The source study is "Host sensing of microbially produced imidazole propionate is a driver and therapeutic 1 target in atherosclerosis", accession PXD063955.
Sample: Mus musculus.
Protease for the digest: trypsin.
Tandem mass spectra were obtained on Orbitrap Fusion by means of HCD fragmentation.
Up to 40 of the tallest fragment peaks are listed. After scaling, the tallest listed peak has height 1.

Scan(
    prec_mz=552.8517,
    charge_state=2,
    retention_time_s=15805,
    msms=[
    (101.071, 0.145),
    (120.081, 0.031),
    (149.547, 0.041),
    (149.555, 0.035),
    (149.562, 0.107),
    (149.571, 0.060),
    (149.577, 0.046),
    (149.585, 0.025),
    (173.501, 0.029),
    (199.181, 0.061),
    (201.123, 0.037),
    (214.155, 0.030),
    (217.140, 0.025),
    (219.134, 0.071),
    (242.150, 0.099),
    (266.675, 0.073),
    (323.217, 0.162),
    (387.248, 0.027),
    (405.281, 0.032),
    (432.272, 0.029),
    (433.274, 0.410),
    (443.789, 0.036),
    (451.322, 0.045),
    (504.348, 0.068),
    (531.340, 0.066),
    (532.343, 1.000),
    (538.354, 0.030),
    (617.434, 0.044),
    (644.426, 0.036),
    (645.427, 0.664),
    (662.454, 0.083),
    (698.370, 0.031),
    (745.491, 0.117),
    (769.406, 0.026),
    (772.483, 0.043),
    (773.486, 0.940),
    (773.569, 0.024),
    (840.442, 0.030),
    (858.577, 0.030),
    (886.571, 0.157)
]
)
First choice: (+304.21)-QVLQLLS (98%)
Intensity explained: 76%; Cleavages seen: 5 of 6; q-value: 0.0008; Protein match: Cholesin (Chlsn, Q9CXL3); Protein's organism: Mus musculus; Measured neutral mass: 1103.689 Da; Residues whose order the peaks leave open: L6-S7
Fragment ions:
219.13  y2
433.27  b1
532.34  b2
645.43  b3
773.49  b4
886.57  b5
201.12  y2-H2O
405.28  a1
504.35  a2
617.43  a3
745.49  a4
858.58  a5
214.16  int(LQ-CO)
242.15  int(LQ)
101.07  immonium Q